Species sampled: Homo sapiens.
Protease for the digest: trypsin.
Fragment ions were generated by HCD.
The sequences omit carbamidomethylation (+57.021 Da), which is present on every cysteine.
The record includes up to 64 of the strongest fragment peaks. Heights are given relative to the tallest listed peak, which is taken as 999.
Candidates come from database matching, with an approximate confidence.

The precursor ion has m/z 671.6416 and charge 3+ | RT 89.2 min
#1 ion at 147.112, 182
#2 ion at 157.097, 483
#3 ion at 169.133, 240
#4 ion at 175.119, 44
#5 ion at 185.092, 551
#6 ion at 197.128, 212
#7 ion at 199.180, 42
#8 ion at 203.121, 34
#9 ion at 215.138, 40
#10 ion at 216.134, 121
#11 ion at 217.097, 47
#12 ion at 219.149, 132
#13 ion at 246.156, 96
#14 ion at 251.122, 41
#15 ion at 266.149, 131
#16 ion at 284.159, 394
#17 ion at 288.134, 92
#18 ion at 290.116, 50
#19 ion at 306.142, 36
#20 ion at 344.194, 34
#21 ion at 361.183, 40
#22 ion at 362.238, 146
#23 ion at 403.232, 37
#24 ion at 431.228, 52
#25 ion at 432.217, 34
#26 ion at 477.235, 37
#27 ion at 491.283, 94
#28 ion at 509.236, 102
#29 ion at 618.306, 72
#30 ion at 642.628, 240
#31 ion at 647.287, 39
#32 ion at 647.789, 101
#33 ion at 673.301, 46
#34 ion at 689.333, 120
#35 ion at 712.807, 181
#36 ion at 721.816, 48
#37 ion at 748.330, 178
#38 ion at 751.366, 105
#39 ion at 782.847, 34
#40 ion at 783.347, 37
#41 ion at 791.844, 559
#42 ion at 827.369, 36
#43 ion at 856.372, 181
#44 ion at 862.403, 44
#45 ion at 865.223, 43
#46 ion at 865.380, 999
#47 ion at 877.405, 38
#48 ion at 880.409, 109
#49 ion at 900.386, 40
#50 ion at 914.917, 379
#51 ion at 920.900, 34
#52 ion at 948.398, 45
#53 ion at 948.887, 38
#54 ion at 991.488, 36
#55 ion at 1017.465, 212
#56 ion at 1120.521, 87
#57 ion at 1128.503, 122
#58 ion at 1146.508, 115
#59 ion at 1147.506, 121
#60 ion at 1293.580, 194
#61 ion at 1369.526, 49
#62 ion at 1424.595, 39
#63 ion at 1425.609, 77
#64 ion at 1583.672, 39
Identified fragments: 147.112 y1+ | 362.238 y3+ | 491.283 y4+ | 751.366 y6+ | 880.409 y7+ | 1017.465 y8+ | 509.236 y8++ | 1146.508 y9+ | 1293.580 y10+ | 647.287 y10++ | 712.807 y11++ | 748.330 y12++ | 791.844 y13++ | 865.380 y14++ | 914.917 y15++ | 642.628 y16+++ | 185.092 b2+ | 284.159 b3+ | 431.228 b4+ | 862.403 y7-H2O+ | 1128.503 y9-H2O+ | 782.847 y13-H2O++ | 856.372 y14-H2O++ | 266.149 b3-H2O+ | 157.097 a2+ | 403.232 a4+ | 169.133 PV-CO internal | 197.128 PV internal | 216.134 SK internal | 288.134 FSA-H2O internal | 290.116 SAM internal | 306.142 FSA internal | 344.194 PVF internal | 783.347 y13-H2O++ iso1 | 1147.506 y9+ iso1
Likeliest peptide: SPVFSAMFEHEMEESKK (confidence 99%)
Formula: C88H133N21O29S2
Calculated mass: 2011.9019 Da
Precursor error: +0.5 ppm
Intensity explained: 81%
Bond coverage: 14 of 16
Species: Homo sapiens